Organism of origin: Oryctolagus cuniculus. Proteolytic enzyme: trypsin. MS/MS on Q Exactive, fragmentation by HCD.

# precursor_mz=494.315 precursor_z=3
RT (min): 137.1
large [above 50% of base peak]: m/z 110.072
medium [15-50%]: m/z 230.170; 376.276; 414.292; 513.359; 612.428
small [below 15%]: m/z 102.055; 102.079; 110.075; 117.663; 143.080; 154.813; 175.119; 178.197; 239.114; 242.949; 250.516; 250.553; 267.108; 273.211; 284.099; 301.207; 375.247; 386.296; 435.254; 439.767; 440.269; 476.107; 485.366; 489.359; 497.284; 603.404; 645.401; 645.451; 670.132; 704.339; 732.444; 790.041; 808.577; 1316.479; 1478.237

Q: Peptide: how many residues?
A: 9 residues in total.

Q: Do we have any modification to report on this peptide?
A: Yes, it carries a TMT 6/10/11-plex tag on the N-terminus and a TMT 6/10/11-plex tag on K9.

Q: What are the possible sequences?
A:
1. (+229.16)-ALVVHENLK(+229.16) (prob. 99%)

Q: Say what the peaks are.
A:
immonium E 102.06
immonium H 110.07
whole tag 230.17
int. HE-CO 239.11
int. HE 267.11
a1 273.21
b1 301.21
b5++ 375.25
y1 376.28
a2 386.30
b2 414.29
y5++ 435.25
b6++ 439.77
b6++ iso1 440.27
a3 485.37
y2 489.36
b3 513.36
y3 603.40
b4 612.43
y4 732.44

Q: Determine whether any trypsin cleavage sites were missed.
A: No, none.

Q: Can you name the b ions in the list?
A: b1, b2, b3, b4, b5 and b6.

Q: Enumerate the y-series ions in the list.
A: y1, y2, y3, y4 and y5.

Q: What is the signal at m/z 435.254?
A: What appears at m/z 435.254 is y5++, namely the last 5 residues (HENLK), charge 2+.